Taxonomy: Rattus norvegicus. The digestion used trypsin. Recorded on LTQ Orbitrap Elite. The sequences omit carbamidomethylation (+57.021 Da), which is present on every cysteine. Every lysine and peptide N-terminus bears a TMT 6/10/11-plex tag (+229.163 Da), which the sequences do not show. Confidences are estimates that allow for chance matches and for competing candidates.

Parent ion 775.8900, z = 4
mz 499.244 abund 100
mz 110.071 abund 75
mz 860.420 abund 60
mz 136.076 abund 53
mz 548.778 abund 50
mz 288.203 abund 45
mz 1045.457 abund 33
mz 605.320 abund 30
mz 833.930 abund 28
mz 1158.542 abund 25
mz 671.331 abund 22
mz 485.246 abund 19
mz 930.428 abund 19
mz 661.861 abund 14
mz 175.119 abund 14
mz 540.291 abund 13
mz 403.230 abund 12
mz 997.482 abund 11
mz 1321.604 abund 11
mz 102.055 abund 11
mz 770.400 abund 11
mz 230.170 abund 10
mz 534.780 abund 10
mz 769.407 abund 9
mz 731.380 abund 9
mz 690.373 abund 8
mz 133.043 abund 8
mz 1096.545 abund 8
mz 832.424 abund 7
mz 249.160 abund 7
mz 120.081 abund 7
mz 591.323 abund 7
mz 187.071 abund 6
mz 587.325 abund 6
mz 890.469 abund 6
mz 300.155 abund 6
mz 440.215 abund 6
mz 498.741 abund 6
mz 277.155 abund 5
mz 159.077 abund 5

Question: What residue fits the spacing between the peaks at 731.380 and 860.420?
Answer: Gap of 129.040 observed, consistent with residue mass 129.043 for glutamate (E).

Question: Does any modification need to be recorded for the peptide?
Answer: None to report.

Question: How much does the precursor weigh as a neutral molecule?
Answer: 3099.531 Da, the result of (m/z minus 1.00728) times 4.

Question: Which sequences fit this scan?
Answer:
1. VEESGEHVILGTGELYLDCVMHDLR (prob. 0.99)

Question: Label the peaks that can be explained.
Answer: 499.244 = b7^2; 110.071 = imm(H); 860.420 = b6; 136.076 = imm(Y); 548.778 = b8^2; 288.203 = y2; 1045.457 = y8; 605.320 = b9^2; 833.930 = b14^2; 1158.542 = y9; 671.331 = y5; 930.428 = y7; 661.861 = b10^2; 175.119 = y1; 540.291 = y4; 403.230 = y3; 997.482 = b7; 1321.604 = y10; 102.055 = imm(E); 770.400 = y6; 230.170 = intact tag; 769.407 = b13^2; 731.380 = b5; 690.373 = b11^2; 133.043 = imm(C(cam)); 1096.545 = b8; 832.424 = a6; 249.160 = internal LY-CO; 187.071 = internal GE; 587.325 = b3; 890.469 = b15^2; 300.155 = internal GEL; 277.155 = internal LY; 159.077 = internal GT

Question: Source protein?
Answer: 116 kDa U5 small nuclear ribonucleoprotein component (Eftud2, F1LM66), residues 618 to 642.

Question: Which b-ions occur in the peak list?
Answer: b3, b5, b6, b7, b8, b9, b10, b11, b13, b14 and b15.

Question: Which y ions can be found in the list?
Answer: y1, y2, y3, y4, y5, y6, y7, y8, y9 and y10.